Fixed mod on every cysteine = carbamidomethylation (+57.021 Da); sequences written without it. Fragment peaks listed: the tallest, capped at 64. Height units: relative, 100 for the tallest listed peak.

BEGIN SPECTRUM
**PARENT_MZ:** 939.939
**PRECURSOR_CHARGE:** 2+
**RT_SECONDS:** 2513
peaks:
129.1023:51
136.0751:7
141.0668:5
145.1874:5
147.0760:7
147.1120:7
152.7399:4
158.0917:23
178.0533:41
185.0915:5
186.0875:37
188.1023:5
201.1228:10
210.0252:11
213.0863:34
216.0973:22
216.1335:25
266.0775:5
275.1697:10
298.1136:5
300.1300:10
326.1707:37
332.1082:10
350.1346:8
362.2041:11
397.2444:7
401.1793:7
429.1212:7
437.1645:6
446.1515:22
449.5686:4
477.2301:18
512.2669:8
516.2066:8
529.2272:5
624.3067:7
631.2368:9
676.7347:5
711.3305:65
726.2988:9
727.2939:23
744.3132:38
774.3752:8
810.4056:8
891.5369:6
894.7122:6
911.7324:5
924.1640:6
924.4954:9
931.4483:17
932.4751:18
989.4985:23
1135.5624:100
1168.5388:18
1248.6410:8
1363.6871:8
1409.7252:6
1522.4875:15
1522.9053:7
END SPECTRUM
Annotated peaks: y1 at 147.0760, y2 at 275.1697, y3 at 362.2041, y4 at 477.2301, y5 at 624.3067, y6 at 711.3305, y7 at 810.4056, y10 at 1135.5624, y11 at 1248.6410, y12 at 1363.6871, b2 at 186.0875, b3 at 300.1300, b4 at 401.1793, b5 at 516.2066, b6 at 631.2368, b7 at 744.3132, b11 at 1168.5388, b7-H2O at 726.2988, b7-NH3 at 727.2939, a2 at 158.0917, PD-CO internal at 185.0915, NT-CO internal at 188.1023, PD internal at 213.0863, NT internal at 216.0973, SK internal at 216.1335, DIP internal at 326.1707, TDD internal at 332.1082, SFD internal at 350.1346, SFDS internal at 437.1645, NTDD internal at 446.1515
Sequences that fit:
1. NANTDDIPDLVSFDSKQ | almost certain
Elemental formula: C79H123N21O32 | Calculated mass: 1877.8643 Da | Share of listed intensity explained: 66%

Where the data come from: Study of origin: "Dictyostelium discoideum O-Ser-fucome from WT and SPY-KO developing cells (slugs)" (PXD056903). Source species: Dictyostelium discoideum. Sample conditions: strain: AX3; genotype: wild type; treatment: immunoprecipitation with anti-O-Ser-fucose antibody; extract: anti-FOS immunoprecipitate. Digestion protease: trypsin. The instrument was Q Exactive Plus, and the fragmentation method was HCD.